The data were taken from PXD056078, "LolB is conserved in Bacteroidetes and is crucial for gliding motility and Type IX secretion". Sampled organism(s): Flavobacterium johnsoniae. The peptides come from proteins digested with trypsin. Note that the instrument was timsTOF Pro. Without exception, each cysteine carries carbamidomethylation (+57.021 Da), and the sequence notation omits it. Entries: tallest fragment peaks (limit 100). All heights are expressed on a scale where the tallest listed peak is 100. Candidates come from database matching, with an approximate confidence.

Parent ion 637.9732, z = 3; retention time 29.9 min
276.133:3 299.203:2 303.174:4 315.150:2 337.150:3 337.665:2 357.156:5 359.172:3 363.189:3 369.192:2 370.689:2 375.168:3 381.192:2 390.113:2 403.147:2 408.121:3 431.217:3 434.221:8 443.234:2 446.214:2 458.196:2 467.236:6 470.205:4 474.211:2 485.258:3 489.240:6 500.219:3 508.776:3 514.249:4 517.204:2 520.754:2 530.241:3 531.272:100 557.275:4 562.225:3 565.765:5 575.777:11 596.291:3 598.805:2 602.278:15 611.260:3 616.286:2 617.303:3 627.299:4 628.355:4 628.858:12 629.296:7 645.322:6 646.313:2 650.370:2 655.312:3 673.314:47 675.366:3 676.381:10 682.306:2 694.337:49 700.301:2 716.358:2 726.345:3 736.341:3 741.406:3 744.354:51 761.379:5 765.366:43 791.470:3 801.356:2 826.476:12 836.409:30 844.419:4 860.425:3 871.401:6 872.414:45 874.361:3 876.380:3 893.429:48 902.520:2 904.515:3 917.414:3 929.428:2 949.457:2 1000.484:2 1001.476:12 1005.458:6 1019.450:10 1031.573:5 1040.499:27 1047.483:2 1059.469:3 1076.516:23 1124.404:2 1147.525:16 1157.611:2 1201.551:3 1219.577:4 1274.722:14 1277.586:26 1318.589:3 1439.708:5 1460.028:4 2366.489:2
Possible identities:
- KADTDAAAQFGAAYPMGAR (99%)
Mods: none | Formula: C82H126N24O27S | Error: +1.7 ppm | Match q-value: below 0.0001
Annotation: [(531.272, "y5"), (744.354, "b8"), (694.337, "y6"), (893.429, "y9"), (673.314, "b7"), (872.414, "b9"), (765.366, "y7"), (836.409, "y8"), (1040.499, "y10"), (1076.516, "b11"), (1147.525, "b12"), (602.278, "b6"), (1001.476, "b10-18"), (434.221, "y4"), (645.322, "a7"), (565.765, "b12-17^2"), (514.249, "y5-17"), (303.174, "y3"), (844.419, "a9"), (1059.469, "b11-17"), (276.133, "internal QF"), (655.312, "b7-18"), (1201.551, "b13-17"), (530.241, "b11-17^2"), (726.345, "b8-18"), (520.754, "y10^2"), (403.147, "internal ADTD"), (716.358, "a8")]